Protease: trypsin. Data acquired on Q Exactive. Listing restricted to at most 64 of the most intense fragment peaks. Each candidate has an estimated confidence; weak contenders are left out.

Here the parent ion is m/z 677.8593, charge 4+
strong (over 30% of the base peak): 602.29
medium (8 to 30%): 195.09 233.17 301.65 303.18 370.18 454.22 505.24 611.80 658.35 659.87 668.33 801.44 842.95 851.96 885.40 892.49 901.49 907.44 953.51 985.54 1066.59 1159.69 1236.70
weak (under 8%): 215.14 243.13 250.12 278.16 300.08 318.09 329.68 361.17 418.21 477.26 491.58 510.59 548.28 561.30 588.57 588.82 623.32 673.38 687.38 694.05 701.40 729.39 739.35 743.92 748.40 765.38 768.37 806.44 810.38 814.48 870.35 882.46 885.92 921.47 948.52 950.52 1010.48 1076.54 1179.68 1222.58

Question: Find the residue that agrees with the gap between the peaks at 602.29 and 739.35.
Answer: For a gap of 137.06, the match is histidine (H), with residue mass 137.06.

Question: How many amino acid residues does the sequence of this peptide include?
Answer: 26 amino acid residues.

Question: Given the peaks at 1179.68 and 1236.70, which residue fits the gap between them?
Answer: gap=57.02; residue=glycine (G); residue mass=57.02

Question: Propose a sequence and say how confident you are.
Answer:
- LEDARPTVALIGHLDTVPAHPSDAGR (prob. 0.99)

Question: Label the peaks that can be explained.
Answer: int(GH) 195.09, a2 215.14, b2 243.13, y6^2+ 301.65, y3 303.18, y7-18^2+ 361.17, y7^2+ 370.18, y4 418.21, y9^2+ 454.22, b9^2+ 477.26, y14^3+ 491.58, y5 505.24, y15^3+ 510.59, y16^3+ 548.28, y23^4+ 588.57, y23^4+ iso1 588.82, y6 602.29, y13^2+ 668.33, b13^2+ 687.38, y7 739.35, b14^2+ 743.92, y15^2+ 765.38, b15^2+ 801.44, y8 810.38, b16-18^2+ 842.95, b16^2+ 851.96, b8 882.46, b17-18^2+ 892.49, b17^2+ 901.49, y9 907.44, b9 953.51, b19^2+ 985.54, b10 1066.59, b11 1179.68, y12 1222.58, b12 1236.70